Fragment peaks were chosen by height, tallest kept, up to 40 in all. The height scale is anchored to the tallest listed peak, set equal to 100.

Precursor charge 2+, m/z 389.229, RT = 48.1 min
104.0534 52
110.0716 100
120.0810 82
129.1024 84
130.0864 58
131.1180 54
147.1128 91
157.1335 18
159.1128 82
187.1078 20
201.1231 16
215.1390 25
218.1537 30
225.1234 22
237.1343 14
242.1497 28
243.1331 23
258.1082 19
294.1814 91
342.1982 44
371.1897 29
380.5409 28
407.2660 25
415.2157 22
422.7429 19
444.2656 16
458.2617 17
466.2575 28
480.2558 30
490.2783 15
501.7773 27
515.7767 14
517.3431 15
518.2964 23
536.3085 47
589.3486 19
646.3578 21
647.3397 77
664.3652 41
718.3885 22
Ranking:
* LAGEFIK 0.90
Modifications: none
Formula: C37H60N8O10
Monoisotopic mass: 776.4432 Da
Matched intensity: 43%
Protein: Endoplasmic reticulum resident protein 29 (Erp29, P57759)
Species: Mus musculus
Measured neutral mass: 776.443 Da
Fragment ions: 147.1128 -> y1; 407.2660 -> y3; 536.3085 -> y4; 664.3652 -> y6; 242.1497 -> b3; 371.1897 -> b4; 129.1024 -> y1-18; 130.0864 -> y1-17; 518.2964 -> y4-18; 646.3578 -> y6-18; 647.3397 -> y6-17; 157.1335 -> a2; 258.1082 -> internal AGE; 120.0810 -> imm(F)

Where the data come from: The sample under study is from Mus musculus. Experimental condition: strain: C57BL/10J; extract: SDS lysate, MED FASP LysC and trypsin digest. Proteolysis: trypsin. Recorded with HCD fragmentation (instrument: Q Exactive HF).